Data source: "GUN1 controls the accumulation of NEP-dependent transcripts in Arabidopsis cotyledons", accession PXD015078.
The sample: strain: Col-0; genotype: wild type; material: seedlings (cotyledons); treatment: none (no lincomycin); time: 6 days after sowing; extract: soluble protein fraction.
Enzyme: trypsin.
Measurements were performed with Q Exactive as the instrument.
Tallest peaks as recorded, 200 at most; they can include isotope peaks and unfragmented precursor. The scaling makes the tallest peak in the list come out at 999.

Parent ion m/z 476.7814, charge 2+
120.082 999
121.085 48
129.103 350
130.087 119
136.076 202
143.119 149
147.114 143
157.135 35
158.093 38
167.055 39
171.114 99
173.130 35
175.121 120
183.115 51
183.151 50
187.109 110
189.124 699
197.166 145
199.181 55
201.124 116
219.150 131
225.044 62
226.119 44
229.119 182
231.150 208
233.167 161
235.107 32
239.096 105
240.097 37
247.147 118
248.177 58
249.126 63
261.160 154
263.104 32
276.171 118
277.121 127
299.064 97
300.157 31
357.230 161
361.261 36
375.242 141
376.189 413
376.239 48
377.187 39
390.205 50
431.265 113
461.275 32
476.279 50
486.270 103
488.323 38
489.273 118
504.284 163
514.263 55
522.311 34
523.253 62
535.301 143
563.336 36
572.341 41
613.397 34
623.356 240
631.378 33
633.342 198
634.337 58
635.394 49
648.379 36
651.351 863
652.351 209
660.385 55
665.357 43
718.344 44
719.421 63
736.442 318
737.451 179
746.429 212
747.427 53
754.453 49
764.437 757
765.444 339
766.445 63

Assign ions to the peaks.
| m/z | ion |
|---|---|
| 189.124 | y2 +IG |
| 276.171 | b2 +KF |
| 375.242 | b3 +V |
| 504.284 | b4 +E |
| 651.351 | b5 +F |
| 764.437 | b6 +I |
| 171.114 | y2-H2O |
| 431.265 | y4-H2O |
| 357.230 | b3-H2O |
| 486.270 | b4-H2O |
| 633.342 | b5-H2O |
| 746.429 | b6-H2O |
| 248.177 | a2 |
| 623.356 | a5 |
| 736.442 | a6 |
| 201.124 | int. VE-CO |
| 219.150 | int. FV-CO |
| 229.119 | int. VE |
| 233.167 | int. FI-CO |
| 247.147 | int. FV |
| 249.126 | int. EF-CO |
| 261.160 | int. FI |
| 277.121 | int. EF |
| 376.189 | int. FVE |
| 390.205 | int. EFI |
| 489.273 | int. VEFI |
| 523.253 | int. FVEF |
| 120.082 | F immonium |
| 121.085 | F immonium isotope |
| 652.351 | b5 isotope |
| 737.451 | a6 isotope |
| 747.427 | b6-H2O isotope |
| 765.444 | b6 isotope |
| 766.445 | b6 2nd isotope |

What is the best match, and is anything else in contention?
KFVEFIIG - 99%

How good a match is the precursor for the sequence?
m/z (calc) = 476.7788; error = +5.6 ppm.

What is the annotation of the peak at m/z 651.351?
m/z 651.351: b5, the first 5 residues (KFVEF), charge 1+.

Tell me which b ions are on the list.
b2, b3, b4, b5 and b6.

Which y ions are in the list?
y2.